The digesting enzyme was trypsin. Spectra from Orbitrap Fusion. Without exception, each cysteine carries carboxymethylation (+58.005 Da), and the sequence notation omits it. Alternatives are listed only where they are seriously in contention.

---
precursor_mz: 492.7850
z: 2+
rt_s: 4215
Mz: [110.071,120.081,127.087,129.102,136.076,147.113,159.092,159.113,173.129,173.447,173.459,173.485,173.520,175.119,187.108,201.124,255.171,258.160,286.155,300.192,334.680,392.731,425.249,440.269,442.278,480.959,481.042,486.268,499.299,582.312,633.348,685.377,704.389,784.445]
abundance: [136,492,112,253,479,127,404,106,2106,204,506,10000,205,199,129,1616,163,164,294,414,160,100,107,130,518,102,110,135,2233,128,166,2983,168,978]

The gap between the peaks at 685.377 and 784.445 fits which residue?
Between the peaks lies a gap of 99.068, matching valine (V), for which the residue mass is 99.068.

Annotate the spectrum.
159.092 [immonium W]; 173.129 [a2]; 175.119 [y1]; 201.124 [b2]; 258.160 [internal VW-CO]; 286.155 [internal VW]; 300.192 [b3]; 334.680 [y6-NH3(2+)]; 392.731 [y7(2+)]; 425.249 [y4-NH3]; 442.278 [y4]; 486.268 [b4]; 499.299 [y5]; 685.377 [y6]; 784.445 [y7]

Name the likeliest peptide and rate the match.
SLVWGPGLR
Match probability: 99%

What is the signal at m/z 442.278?
The peak at m/z 442.278 is y4: the last 4 residues (PGLR), charge 1+.

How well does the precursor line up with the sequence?
The m/z calculates to 492.7849, so the error is +0.2 ppm.

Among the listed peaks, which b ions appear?
b2, b3 and b4.